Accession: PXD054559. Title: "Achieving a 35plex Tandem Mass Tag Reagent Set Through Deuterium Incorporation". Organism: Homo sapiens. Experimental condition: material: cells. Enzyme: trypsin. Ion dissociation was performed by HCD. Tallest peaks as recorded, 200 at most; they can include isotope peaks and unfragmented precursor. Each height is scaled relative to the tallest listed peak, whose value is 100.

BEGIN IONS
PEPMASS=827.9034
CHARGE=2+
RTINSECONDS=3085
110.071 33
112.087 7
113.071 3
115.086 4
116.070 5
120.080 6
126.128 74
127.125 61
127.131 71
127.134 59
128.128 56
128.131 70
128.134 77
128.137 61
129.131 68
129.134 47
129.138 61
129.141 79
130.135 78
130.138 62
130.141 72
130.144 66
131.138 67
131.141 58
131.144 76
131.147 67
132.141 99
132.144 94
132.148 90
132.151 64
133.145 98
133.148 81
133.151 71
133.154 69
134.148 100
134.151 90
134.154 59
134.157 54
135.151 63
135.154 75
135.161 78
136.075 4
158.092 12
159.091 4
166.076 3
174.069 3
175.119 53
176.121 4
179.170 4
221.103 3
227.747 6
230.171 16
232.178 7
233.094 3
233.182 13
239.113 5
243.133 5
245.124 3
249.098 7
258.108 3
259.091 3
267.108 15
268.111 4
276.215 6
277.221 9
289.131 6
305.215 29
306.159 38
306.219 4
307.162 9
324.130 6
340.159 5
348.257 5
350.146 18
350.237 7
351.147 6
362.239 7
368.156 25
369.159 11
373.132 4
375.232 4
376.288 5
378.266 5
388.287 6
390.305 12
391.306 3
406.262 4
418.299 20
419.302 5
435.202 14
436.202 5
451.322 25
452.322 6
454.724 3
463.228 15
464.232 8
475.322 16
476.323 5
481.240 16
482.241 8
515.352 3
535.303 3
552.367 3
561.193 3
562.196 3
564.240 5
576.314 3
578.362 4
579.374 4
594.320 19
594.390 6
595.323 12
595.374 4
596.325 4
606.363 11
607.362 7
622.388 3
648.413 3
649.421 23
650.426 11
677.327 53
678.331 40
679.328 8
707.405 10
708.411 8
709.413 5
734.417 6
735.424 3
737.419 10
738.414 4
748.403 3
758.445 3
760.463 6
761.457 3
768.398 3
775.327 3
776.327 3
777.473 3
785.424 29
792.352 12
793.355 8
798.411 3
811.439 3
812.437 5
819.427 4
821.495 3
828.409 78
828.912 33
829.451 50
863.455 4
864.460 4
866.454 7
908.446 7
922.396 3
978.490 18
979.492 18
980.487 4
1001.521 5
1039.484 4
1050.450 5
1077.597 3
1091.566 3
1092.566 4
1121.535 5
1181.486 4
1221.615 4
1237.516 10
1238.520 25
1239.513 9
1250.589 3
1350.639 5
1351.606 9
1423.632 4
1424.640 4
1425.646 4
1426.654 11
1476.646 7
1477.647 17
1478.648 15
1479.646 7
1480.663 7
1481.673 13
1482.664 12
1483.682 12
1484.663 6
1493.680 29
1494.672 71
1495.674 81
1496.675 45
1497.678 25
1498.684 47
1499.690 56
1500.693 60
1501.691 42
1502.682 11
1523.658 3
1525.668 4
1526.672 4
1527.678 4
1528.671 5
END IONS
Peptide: [TMTpro]-LGMQEDLEEMR (highly likely, 90%)
Explained intensity: 67%; Bond coverage: 10 of 10; Protein match: Protein SPT2 homolog (SPTY2D1, Q68D10); Taxon: Homo sapiens; Observed mass: 1653.792 Da; Order not fixed by the main ion series: none
Peaks accounted for:
  175.119 y1
  306.159 y2
  435.202 y3
  564.240 y4
  677.327 y5
  792.352 y6
  1237.516 y10
  418.299 b1
  475.322 b2
  606.363 b3
  734.417 b4
  863.455 b5
  978.490 b6
  1091.566 b7
  158.092 y1-NH3
  289.131 y2-NH3
  775.327 y6-NH3
  390.305 a1
  578.362 a3
  373.132 QED internal
  112.087 imm. R-NH3
  305.215 cleaved tag
  126.128 reporter ion
  127.125 reporter ion
  127.131 reporter ion
  127.134 reporter ion
  128.128 reporter ion
  128.131 reporter ion
  128.134 reporter ion
  128.137 reporter ion
  129.131 reporter ion
  129.134 reporter ion
  129.138 reporter ion
  129.141 reporter ion
  130.135 reporter ion
  130.138 reporter ion
  130.141 reporter ion
  130.144 reporter ion
  131.138 reporter ion
  131.141 reporter ion
  131.144 reporter ion
  131.147 reporter ion
  132.141 reporter ion
  132.144 reporter ion
  132.148 reporter ion
  132.151 reporter ion
  133.145 reporter ion
  133.148 reporter ion
  133.151 reporter ion
  133.154 reporter ion
  134.148 reporter ion
  134.151 reporter ion
  134.154 reporter ion
  134.157 reporter ion
  135.151 reporter ion
  135.154 reporter ion
  135.161 reporter ion
  176.121 y1 isotope
  306.219 cleaved tag isotope
  307.162 y2 isotope
  391.306 a1 isotope
  419.302 b1 isotope
  436.202 y3 isotope
  476.323 b2 isotope
  607.362 b3 isotope
  678.331 y5 isotope
  679.328 y5 2nd isotope
  735.424 b4 isotope
  793.355 y6 isotope
  864.460 b5 isotope
  979.492 b6 isotope
  980.487 b6 2nd isotope
  1092.566 b7 isotope